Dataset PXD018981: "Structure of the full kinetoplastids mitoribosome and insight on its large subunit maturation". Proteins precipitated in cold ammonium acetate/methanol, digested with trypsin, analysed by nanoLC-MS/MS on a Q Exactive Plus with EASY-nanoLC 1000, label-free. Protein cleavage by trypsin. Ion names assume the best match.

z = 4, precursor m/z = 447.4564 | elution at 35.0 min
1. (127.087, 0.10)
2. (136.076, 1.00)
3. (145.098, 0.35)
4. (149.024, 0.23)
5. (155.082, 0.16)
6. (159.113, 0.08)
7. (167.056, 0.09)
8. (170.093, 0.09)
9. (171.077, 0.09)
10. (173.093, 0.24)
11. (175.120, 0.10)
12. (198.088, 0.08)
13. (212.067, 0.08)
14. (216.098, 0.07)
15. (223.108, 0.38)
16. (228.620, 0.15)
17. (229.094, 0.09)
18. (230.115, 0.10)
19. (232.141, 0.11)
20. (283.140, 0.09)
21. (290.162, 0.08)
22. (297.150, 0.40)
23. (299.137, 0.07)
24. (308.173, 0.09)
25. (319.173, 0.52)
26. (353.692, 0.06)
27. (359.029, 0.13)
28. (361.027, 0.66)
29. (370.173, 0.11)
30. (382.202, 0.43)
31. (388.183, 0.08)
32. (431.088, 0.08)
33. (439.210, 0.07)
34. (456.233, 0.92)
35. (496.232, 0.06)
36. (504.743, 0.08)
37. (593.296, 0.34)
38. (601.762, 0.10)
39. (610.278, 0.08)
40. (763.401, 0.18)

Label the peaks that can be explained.
136.076 imm Y
145.098 a2
155.082 b2-H2O
173.093 b2
175.120 y1
198.088 int QS-H2O
216.098 int QS
228.620 y4++
229.094 int NN
230.115 int TQ
232.141 y2
283.140 b3-H2O
297.150 y5++
308.173 int GLH
319.173 y3
353.692 y6++
370.173 b4-H2O
382.202 y7++
388.183 b4
439.210 y4-NH3
456.233 y4
496.232 y13+++
504.743 y9++
593.296 y5
610.278 y11-NH3++
763.401 y7

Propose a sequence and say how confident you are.
ATQSYNNNMGLHHSGR
Est. probability: 0.99

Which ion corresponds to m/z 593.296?
m/z 593.296 is y5: the last 5 residues (HHSGR), charge 1+.

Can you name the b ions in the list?
b2 and b4.